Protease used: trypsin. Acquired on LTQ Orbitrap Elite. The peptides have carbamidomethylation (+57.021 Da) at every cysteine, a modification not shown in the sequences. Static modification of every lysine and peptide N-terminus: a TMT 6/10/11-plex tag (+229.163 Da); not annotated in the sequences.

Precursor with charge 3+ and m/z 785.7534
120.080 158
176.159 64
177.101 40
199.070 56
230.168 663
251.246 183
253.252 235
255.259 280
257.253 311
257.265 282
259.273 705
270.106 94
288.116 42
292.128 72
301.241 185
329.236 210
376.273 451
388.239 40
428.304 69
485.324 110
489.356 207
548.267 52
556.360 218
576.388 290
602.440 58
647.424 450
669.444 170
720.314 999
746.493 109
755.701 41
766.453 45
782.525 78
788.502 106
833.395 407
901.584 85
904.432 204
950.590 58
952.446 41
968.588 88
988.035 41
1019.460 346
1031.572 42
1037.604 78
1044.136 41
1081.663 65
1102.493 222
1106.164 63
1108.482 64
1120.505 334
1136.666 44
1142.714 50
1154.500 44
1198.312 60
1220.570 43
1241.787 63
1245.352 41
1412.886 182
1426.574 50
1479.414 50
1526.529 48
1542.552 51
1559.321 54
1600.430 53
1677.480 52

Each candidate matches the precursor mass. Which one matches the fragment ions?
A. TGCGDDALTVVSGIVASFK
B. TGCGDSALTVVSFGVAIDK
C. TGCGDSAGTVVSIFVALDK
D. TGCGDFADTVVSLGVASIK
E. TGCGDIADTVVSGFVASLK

The answer is E. Counting the matched b and y ions gives 9 for A, 4 for B, 4 for C, 9 for D and 13 for E.

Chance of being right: 0.99
Marked peaks:
m/z 120.080: immonium F
m/z 230.168: cleaved tag
m/z 270.106: int(ADT-H2O)
m/z 288.116: int(ADT)
m/z 292.128: int(SGF)
m/z 376.273: y1
m/z 388.239: b2
m/z 489.356: y2
m/z 548.267: b3
m/z 576.388: y3
m/z 647.424: y4
m/z 720.314: b5
m/z 746.493: y5
m/z 833.395: b6
m/z 904.432: b7
m/z 1019.460: b8
m/z 1037.604: y8
m/z 1102.493: b9-H2O
m/z 1120.505: b9